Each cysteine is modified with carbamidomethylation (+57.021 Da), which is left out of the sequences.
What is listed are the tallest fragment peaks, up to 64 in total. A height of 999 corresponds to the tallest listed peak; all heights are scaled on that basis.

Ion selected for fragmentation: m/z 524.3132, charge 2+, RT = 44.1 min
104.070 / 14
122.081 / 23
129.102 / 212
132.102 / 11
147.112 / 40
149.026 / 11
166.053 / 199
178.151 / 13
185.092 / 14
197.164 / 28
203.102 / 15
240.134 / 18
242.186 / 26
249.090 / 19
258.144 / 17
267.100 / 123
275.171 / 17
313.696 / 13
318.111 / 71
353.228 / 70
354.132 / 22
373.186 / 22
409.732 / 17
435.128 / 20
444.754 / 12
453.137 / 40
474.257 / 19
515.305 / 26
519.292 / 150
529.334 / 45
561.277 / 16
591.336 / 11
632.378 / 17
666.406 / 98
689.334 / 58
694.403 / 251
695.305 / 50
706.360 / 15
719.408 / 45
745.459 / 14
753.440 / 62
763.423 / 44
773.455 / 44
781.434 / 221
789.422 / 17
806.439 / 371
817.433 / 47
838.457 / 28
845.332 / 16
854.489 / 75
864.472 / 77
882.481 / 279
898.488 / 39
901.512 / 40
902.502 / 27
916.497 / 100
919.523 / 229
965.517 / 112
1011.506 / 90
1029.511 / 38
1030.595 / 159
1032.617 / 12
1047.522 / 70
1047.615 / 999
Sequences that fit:
1) KLSSLPFQK - 99%
Intensity explained: 46%; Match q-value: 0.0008; Protein's organism: Homo sapiens; Observed mass: 1046.612 Da
Marked peaks:
129.102 → y1-H2O
147.112 → y1
242.186 → b2
258.144 → y2-NH3
275.171 → y2
313.696 → b6^2
373.186 → internal-PFQ
515.305 → parent-H2O^2
519.292 → y4
529.334 → b5
632.378 → y5
719.408 → y6
745.459 → a7
773.455 → b7
806.439 → y7
901.512 → b8
902.502 → y8-NH3
919.523 → y8
1047.615 → parent

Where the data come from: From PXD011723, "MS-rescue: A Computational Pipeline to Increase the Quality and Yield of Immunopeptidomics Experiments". The sample comes from Homo sapiens. Detergent lysis, W6/32 anti-HLA class I immunoprecipitation, acid elution, reversed-phase prefractionation pooled into two fractions (odd/even), nano-UPLC-MS/MS on Orbitrap Fusion Lumos, unspecific cleavage, label-free. Sample conditions: strain: Jurkat; material: cells; health: T-cell acute lymphoblastic leukemia; treatment: lysis with sodium deoxycholate; dose: 0.25% (w/v); extract: HLA class I immunoprecipitation (W6/32); fraction: pooled odd fractions. The samples were not digested with a protease. MS used: Orbitrap Fusion Lumos.